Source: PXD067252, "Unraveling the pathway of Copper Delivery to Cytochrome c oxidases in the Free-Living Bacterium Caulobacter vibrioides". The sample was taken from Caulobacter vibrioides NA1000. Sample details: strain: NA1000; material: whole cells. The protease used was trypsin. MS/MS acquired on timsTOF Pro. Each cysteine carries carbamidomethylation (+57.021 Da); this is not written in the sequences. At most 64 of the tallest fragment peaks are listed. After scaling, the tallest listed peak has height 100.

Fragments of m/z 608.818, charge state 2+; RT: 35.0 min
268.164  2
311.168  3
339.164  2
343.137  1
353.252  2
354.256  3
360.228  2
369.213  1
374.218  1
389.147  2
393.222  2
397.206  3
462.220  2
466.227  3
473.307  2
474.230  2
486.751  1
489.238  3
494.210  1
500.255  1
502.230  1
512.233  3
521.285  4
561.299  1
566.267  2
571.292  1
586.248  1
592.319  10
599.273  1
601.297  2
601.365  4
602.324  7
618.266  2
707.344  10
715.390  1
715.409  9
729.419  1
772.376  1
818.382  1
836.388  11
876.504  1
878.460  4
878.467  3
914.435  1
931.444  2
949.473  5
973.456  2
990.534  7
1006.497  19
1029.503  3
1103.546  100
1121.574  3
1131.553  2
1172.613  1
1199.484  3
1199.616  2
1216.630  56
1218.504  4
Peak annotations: y10 (1103.546); parent (1216.630); y9 (1006.497); y7 (836.388); y5 (592.319); y6 (707.344); y8 (949.473); y4 (521.285); int. PGLE (397.206); int. PGLED (512.233); y3 (393.222); b3 (268.164); y7-H2O (818.382)
Peptide call: IPGLEDAQFAR (99%)
Modified residues: none
Molecular formula: C54H85N15O17
Backbone bonds with an ion: 8 of 10
Protein: Methylenetetrahydrofolate--tRNA-(uracil-5-)-methyltransferase TrmFO (trmFO, Q9A566)
Position in protein: 320-330
Termini: one end was not made by the enzyme